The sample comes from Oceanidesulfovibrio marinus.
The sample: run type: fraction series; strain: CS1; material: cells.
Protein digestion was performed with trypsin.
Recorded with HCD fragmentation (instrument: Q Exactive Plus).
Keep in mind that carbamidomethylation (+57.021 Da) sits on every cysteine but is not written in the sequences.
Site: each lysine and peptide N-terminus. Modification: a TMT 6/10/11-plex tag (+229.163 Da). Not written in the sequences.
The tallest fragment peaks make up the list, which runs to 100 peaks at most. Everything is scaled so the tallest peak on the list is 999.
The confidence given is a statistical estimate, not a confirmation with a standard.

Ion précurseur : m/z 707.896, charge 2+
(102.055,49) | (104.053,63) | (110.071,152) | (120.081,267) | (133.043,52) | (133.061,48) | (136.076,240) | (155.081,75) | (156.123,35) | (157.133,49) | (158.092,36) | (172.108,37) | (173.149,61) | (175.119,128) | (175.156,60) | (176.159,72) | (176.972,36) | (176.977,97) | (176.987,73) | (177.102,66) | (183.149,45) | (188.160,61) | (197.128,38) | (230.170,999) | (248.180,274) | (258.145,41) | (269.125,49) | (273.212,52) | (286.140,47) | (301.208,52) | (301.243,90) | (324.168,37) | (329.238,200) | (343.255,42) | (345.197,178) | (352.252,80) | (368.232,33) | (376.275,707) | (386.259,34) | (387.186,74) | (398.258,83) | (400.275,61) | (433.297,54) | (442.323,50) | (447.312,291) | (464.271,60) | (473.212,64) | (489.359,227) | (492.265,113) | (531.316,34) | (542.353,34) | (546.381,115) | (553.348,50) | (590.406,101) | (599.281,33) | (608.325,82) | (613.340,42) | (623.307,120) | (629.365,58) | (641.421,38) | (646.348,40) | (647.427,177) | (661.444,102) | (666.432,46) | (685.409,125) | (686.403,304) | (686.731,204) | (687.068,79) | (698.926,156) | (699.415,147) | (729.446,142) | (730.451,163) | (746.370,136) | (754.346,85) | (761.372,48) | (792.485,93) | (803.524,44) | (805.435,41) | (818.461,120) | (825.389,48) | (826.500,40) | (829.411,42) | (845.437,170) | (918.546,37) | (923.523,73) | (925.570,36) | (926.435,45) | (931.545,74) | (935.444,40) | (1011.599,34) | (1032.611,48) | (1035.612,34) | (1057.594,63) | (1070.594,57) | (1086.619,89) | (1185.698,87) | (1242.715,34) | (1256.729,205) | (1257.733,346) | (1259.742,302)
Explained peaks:
y1 +K 376.275
y2 +L 489.359
y3 +T 590.406
y4 +A 661.444
y5 +M 792.485
y6 +M 923.523
y7 +F 1070.594
b1 +D 345.197
b2 +F 492.265
b3 +M 623.307
b4 +M 754.346
b5 +A 825.389
b6 +T 926.435
a2 464.271
Imm-M 104.053
Imm-F 120.081
whole tag 230.170
Shortlist:
* DFMMATLK, 99%
Cleavages seen: 7 of 7; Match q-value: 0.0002; Protein match: ABC transporter substrate-binding protein (DQK91_15525, A0A6P1ZGX9); Position in protein: 178-185; Organism: Oceanidesulfovibrio marinus; Measured neutral mass: 1413.777 Da; Stretches of unproven order: none